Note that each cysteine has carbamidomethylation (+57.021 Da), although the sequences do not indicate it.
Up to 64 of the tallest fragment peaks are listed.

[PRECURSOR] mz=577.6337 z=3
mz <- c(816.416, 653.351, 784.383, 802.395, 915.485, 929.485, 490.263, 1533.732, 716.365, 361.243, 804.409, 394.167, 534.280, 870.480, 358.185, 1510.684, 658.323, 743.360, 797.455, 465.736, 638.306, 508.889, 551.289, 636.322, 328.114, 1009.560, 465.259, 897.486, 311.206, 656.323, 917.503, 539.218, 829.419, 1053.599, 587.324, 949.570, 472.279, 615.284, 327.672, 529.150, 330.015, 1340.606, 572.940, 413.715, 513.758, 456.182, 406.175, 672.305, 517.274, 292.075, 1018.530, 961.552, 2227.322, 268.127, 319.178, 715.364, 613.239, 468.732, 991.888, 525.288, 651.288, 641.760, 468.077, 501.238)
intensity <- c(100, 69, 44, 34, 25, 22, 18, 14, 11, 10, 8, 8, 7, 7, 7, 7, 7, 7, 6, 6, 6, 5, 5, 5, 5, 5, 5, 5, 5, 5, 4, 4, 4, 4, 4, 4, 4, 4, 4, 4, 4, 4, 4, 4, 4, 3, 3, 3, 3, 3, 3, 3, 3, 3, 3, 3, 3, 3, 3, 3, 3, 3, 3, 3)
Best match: SKIQEESLYYETLK (90%)
Modifications: none
Precursor mass error: +1.1 ppm
Cleavages seen: 5 of 13
Protein's organism: Flavobacterium johnsoniae
Neutral mass: 1729.879 Da
Order not shown by the fragments: S1-E6, Y10-E11, T12-K14
Ions assigned:
* 361.243 = y3 +TLK
* 653.351 = y5 +YE
* 816.416 = y6 +Y
* 465.259 = y7^2 +L
* 715.364 = b6
* 358.185 = b6^2
* 802.395 = b7 +S
* 915.485 = b8 +L
* 472.279 = y4-18
* 636.322 = y5-17
* 311.206 = b3-18
* 784.383 = b7-18

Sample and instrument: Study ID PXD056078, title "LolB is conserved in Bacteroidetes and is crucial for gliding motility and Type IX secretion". The sample is from Flavobacterium johnsoniae. Outer membrane fractions of Flavobacterium johnsoniae wild type and lolA1 or lolB1 deletion strains grown in rich CYE medium were compared by label-free proteomics. The aim was to see which outer membrane proteins and lipoproteins, especially gliding and Type IX secretion components, depend on LolA1 and LolB1. Protein cleavage by trypsin. The instrument used was timsTOF Pro.